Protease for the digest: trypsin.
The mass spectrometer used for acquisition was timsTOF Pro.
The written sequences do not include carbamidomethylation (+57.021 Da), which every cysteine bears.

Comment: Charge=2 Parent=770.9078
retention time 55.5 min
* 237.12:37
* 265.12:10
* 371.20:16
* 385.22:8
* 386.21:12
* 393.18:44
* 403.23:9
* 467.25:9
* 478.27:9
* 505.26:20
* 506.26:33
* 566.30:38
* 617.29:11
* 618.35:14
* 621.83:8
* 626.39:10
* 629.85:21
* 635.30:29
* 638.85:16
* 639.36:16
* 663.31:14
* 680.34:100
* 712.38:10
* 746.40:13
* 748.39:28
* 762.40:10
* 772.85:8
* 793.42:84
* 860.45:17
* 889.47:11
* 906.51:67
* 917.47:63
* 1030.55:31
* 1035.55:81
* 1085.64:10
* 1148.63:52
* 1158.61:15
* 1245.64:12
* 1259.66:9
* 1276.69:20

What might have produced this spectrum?
TYQLELINYQQK
Confidence: near certain, 99%

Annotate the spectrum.
680.34 y5+, 793.42 y6+, 1035.55 y8+, 906.51 y7+, 1148.63 y9+, 393.18 b3+, 566.30 y4+, 237.12 a2+, 506.26 b4+, 635.30 b5+, 748.39 b6+, 629.85 y10-H2O++, 1276.69 y10+, 639.36 y10++ isotope, 371.20 int. QLE, 638.85 y10++, 663.31 y5-NH3+, 386.21 y3-NH3+, 617.29 b5-H2O+, 889.47 y7-NH3+, 762.40 p-NH3++, 265.12 b2+, 403.23 y3+, 1259.66 y10-NH3+, 478.27 a4+, 385.22 y3-H2O+

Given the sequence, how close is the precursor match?
We calculate m/z 770.9039, so the error is +5.0 ppm.

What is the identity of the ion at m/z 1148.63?
m/z 1148.63 is due to y9+, that is, the last 9 residues (LELINYQQK), charge 1+.